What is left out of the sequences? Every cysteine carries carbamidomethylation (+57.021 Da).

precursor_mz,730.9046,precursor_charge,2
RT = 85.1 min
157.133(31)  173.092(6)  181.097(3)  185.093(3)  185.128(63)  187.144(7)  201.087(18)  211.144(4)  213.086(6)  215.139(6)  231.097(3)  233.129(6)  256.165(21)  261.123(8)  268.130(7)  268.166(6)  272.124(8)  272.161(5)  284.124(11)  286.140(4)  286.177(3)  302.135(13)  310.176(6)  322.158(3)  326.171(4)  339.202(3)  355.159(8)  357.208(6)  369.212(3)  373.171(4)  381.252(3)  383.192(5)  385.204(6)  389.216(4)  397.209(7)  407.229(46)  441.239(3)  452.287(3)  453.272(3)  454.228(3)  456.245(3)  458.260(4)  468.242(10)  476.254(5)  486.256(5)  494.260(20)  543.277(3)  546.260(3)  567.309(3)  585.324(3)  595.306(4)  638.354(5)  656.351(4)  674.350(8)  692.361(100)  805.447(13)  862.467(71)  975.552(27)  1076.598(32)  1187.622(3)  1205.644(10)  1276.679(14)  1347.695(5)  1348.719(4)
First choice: LAAETLGLPTSPYK (almost certain, 99%)
Modifications: none; Elemental formula: C67H109N15O21; Calculated monoisotopic mass: 1459.7922 Da; Error: +1.6 ppm; Matched intensity: 88%; Bond coverage: 11 of 13; From protein: Formate-dependent phosphoribosylglycinamide formyltransferase (purT, Q1LMC7); Position in protein: 121-134; Protein's organism: Cupriavidus metallidurans; Observed mass: 1459.795 Da; Order not shown by the fragments: L1-A2, Y13-K14
Interpreted peaks:
  692.361 y6
  862.467 y8
  185.128 b2
  407.229 y3
  1076.598 y10
  157.133 a2
  975.552 y9
  256.165 b3
  494.260 y4
  201.087 int AE
  1276.679 y12
  302.135 int AET
  805.447 y7
  284.124 int AET-H2O
  1205.644 y11
  468.242 b5-H2O
  272.124 int AAE
  261.123 int PY
  187.144 int TL-CO
  268.130 int PTS-H2O
  268.166 int GLP
  310.176 y2
  233.129 int PY-CO
  215.139 int TL
  213.086 int ET-H2O
  385.204 b4
  173.092 int AE-CO
  486.256 b5
  638.354 b7-H2O
  383.192 int PTSP
  476.254 y4-H2O
  272.161 int TLG
  389.216 y3-H2O
  373.171 int AAET
  211.144 int LP
  286.140 int PTS
  595.306 y5
  458.260 a5
  381.252 int LGLP
  1187.622 y11-H2O
  369.212 int GLPT
  185.093 int SP
  231.097 int ET

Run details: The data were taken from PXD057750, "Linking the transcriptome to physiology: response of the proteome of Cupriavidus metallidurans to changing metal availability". Sample species: Cupriavidus metallidurans CH34. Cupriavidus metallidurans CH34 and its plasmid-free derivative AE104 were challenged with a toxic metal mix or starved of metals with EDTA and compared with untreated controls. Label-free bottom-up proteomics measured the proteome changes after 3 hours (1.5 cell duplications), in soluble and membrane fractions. The sample: medium: Tris-buffered mineral salt medium with sodium gluconate. The protease used was trypsin. Recorded with HCD fragmentation (instrument: Orbitrap Exploris 480).